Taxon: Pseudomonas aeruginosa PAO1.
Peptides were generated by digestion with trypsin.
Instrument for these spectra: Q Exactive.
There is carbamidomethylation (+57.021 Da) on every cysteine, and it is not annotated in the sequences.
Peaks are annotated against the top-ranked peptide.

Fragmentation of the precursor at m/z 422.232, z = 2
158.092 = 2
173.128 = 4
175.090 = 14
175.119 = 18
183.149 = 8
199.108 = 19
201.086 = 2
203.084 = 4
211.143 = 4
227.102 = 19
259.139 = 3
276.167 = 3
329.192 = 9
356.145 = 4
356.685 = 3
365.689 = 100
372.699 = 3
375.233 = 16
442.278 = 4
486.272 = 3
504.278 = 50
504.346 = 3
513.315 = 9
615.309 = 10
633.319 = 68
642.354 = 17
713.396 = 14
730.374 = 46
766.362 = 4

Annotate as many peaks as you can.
{"y1": 175.119, "y2": 276.167, "y3": 375.233, "y4": 504.278, "y5": 633.319, "y6": 730.374, "y6++": 365.689, "b2": 211.143, "y1-NH3": 158.092, "y2-NH3": 259.139, "y4-H2O": 486.272, "y5-H2O": 615.309, "y6-H2O++": 356.685, "a2": 183.149, "PE-CO internal": 199.108, "PE internal": 227.102, "PEE internal": 356.145}

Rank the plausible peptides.
1. LPEEVTR - near certain

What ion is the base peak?
For m/z 365.689, the assignment is y6++: the last 6 residues (PEEVTR), charge 2+.